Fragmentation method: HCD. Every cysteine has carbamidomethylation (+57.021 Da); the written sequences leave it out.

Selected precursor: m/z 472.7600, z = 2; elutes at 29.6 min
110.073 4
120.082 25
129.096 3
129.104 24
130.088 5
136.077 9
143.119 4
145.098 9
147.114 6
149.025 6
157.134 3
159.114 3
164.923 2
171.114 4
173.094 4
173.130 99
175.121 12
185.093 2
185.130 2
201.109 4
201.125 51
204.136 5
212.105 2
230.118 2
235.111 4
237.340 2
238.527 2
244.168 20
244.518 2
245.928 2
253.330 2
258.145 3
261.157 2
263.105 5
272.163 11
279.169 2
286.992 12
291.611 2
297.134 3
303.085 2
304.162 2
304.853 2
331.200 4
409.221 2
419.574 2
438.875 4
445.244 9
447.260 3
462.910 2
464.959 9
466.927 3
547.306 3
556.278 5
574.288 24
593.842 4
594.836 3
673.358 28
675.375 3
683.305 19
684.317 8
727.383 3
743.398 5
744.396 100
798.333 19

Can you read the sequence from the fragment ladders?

In neutral form, the 2+ precursor at m/z 472.7600 has a mass of 943.505 Da.

Take water plus a proton (19.018) as the start and read the y series from the C-terminus:
y1 147.114: +128.096 = K
y2 244.168: +97.054 = P
y3 331.200: +87.032 = S
y4 445.244: +114.044 = N
y5 574.288: +129.044 = a mass that would fit E
y6 673.358: +99.070 = V
y7 744.396: +71.038 = A
Beyond the last y ion, up to the whole peptide (MH+): 200.12 = possibly L/I + S, or T + V

The b ions, taken from the N-terminus, build up from a proton (1.007):
b2 201.125: +200.118 = possibly L/I + S, or T + V
b3 272.163: +71.038 = A

These steps get as far as (200.118 Da)AV(129.044 Da)NSPK, leaving the gaps open.

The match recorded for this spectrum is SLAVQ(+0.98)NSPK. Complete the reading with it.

200.118: SL, 200.116 by calculation
129.044: Q(+0.98), 129.043 by calculation
Calculated mass 943.497 Da; observed 943.505 Da.

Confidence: 98%
Interpreted peaks:
y1-H2O+	129.104
y1-NH3+	130.088
int(AV-CO)	143.119
y1+	147.114
int(LA-CO)	157.134
int(AV)	171.114
a2+	173.130
int(SP)	185.093
int(LA)	185.130
b2+	201.125
y2+	244.168
b3+	272.163
y3+	331.200
y4+	445.244
y5-H2O+	556.278
y5+	574.288
y6+	673.358
y7+	744.396